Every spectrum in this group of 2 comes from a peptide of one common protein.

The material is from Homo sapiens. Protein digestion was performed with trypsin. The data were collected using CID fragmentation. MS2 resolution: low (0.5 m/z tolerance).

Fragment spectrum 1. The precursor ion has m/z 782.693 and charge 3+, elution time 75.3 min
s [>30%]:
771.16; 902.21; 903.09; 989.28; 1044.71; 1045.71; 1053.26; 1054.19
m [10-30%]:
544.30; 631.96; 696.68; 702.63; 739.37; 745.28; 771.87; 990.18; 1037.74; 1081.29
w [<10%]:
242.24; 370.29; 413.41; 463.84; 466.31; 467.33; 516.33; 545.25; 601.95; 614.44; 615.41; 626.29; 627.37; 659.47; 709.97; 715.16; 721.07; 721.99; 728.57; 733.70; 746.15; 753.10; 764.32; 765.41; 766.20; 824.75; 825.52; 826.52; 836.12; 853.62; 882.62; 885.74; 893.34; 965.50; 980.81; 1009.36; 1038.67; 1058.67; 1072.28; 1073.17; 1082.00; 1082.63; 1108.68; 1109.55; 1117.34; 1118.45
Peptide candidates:
#1 IQQC(pam)PGTETAEYQSLC(cam)PHGR	0.90
Ion assignments: 242.24: b2, 466.31: y4, 467.33: y4 iso1, 544.30: b4, 545.25: b4 iso1, 626.29: y5, 627.37: y5 iso1, 659.47: y11^2+, 696.68: b12^2+ or y18-18^3+, 702.63: y18^3+, 709.97: y12^2+, 739.37: y6, 745.28: y19^3+, 853.62: y15^2+, 902.21: y16^2+, 989.28: y17^2+ or b17^2+, 1053.26: y18^2+, 1082.63: b10-18

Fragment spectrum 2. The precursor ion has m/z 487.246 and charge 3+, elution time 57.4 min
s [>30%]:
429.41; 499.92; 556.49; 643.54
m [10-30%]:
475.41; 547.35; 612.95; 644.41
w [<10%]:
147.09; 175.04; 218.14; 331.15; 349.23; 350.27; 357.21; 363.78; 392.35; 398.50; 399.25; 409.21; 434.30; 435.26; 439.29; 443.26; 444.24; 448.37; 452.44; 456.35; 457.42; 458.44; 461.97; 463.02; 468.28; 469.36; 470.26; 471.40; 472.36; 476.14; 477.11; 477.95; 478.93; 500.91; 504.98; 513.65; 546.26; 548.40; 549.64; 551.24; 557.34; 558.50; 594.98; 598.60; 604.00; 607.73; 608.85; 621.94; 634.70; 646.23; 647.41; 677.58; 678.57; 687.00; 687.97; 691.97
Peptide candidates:
#1 SSC(pam)ISQHVISEAK	0.90
Ion assignments: 175.04: b2, 218.14: y2, 349.23: b3, 392.35: y7^2+, 429.41: y11^3+, 434.30: y4, 435.26: y4 iso1, 456.35: y8^2+, 458.44: y12^3+, 499.92: y9^2+, 547.35: y5, 548.40: y5 iso1, 556.49: y10^2+, 612.95: b11-18^2+, 643.54: y11^2+, 646.23: y6, 647.41: y6 iso1, 687.00: y12^2+

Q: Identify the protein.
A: Latent-transforming growth factor beta-binding protein 4 (LTBP4, Q8N2S1).